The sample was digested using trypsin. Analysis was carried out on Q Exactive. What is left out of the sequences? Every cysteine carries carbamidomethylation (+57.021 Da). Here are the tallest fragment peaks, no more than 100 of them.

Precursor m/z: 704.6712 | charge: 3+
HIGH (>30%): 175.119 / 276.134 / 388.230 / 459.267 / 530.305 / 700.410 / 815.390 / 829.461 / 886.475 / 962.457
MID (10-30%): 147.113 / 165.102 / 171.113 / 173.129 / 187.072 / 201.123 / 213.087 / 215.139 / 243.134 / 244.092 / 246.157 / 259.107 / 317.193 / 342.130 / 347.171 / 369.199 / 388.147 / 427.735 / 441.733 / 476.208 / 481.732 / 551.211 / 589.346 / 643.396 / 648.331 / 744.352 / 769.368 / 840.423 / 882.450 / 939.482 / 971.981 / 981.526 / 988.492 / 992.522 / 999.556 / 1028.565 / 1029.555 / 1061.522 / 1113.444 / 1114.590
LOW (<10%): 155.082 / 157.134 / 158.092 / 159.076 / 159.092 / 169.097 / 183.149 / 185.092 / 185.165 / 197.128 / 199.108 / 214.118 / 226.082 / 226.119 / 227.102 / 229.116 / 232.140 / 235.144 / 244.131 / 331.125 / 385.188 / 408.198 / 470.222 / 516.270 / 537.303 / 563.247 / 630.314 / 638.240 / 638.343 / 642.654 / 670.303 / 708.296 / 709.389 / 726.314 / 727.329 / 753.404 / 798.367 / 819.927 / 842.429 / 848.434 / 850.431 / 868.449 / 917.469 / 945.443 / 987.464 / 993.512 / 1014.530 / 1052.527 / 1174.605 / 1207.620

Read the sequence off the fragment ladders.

Precursor at m/z 704.6712 and 3+, hence neutral mass 2110.992 Da.

The y ladder begins at 19.018 (water plus a proton) and is read from the C-terminus:
y1 175.119: +156.101 = R
y2 246.157: +71.038 = A
y3 317.193: +71.036 = A
y4 388.230: +71.037 = A
y5 459.267: +71.037 = A
y6 530.305: +71.038 = A
y7 643.396: +113.091 = L/I
y8 700.410: +57.014 = G
y9 829.461: +129.051 = E
y10 886.475: +57.014 = G
y11 999.556: +113.081 = L/I
y12 1114.590: +115.034 = D
MH+ - last y ion: 997.41 = a gap that this step does not resolve

b series, read from the N-terminus, beginning at a proton (1.007):
b2 276.134: +275.127 = a gap (could be F + Q, or K + M(+15.99), in either order)
b3 347.171: +71.037 = A
b4 476.208: +129.037 = E
b5 563.247: +87.039 = S
b6 726.314: +163.067 = Y
b? 1113.444: +387.130 = a gap that this step does not resolve

Given the precursor mass, the b ion at 726.314 and the y ion at 1114.590 break bonds that are 272.10 apart: a gap that this step does not resolve

Sequence with mass gaps: <275.127>AESY<272.10>DLGEGLAAAAAR. Each L may be isoleucine.

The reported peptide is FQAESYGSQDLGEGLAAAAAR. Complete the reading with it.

The gap of 275.127 is FQ, calculated 275.127.
The gap of 272.10 is GSQ, calculated 272.112.
The whole peptide comes to 2110.992 Da, against 2110.992 measured.

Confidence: very high
Assignments: 158.09 = y1-NH3 | 159.08 = internal GE-CO | 175.12 = y1 | 187.07 = internal GE | 214.12 = internal AAA | 244.09 = internal QD | 246.16 = y2 | 259.11 = b2-NH3 | 276.13 = b2 | 317.19 = y3 | 331.13 = internal SQD | 347.17 = b3 | 388.15 = internal GSQD | 388.23 = y4 | 459.27 = y5 | 476.21 = b4 | 530.31 = y6 | 563.25 = b5 | 643.40 = y7 | 700.41 = y8 | 708.30 = b6-H2O | 726.31 = b6 | 829.46 = y9 | 868.45 = y10-H2O | 886.48 = y10 | 999.56 = y11 | 1113.44 = b10 | 1114.59 = y12
Probably co-isolated: GIPEDKAEVIVFANNFHGR, charge 3, m/z 705.03; its peaks: 171.11 = b2 | 232.14 = y2 | 369.20 = y3 | 516.27 = y4 | 630.31 = y5 | 744.35 = y6 | 815.39 = y7 | 939.48 = b9 | 962.46 = y8 | 1061.52 = y9 | 1174.61 = y10